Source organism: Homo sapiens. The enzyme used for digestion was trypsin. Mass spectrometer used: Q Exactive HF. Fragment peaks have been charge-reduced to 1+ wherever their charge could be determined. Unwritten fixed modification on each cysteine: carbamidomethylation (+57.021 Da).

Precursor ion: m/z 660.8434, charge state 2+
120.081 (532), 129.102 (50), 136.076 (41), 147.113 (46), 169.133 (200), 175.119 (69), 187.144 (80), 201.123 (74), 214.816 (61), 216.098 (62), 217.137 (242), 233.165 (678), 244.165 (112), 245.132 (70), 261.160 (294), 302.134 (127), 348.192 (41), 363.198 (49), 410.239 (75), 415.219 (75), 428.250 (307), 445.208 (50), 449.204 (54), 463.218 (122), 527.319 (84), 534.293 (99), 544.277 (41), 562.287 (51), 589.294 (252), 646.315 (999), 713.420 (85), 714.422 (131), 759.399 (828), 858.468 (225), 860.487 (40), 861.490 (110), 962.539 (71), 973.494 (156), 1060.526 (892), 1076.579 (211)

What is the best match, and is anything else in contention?
FLSDVLGPETSR
Confidence: high

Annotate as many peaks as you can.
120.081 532 immonium F
129.102 50 ?
136.076 41 ?
147.113 46 ?
169.133 200 ?
175.119 69 y1
187.144 80 ?
201.123 74 int. LS
214.816 61 ?
216.098 62 ?
217.137 242 ?
233.165 678 a2
244.165 112 ?
245.132 70 ?
261.160 294 b2
302.134 127 int. SDV
348.192 41 b3
363.198 49 y3
410.239 75 ?
415.219 75 int. LSDV
428.250 307 ?
445.208 50 b4-H2O
449.204 54 ?
463.218 122 b4
527.319 84 ?
534.293 99 a5
544.277 41 b5-H2O
562.287 51 b5
589.294 252 y5
646.315 999 y6
713.420 85 ?
714.422 131 ?
759.399 828 y7
858.468 225 y8
860.487 40 ?
861.490 110 ?
962.539 71 ?
973.494 156 y9
1060.526 892 y10
1076.579 211 ?

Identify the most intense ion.
m/z 646.315 corresponds to y6, i.e. the last 6 residues (GPETSR), charge 1+.

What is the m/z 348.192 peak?
m/z 348.192 is b3: the first 3 residues (FLS), charge 1+.

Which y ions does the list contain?
y1, y3, y5, y6, y7, y8, y9 and y10.

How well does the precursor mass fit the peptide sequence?
Theoretical m/z 660.8433; mass error +0.1 ppm.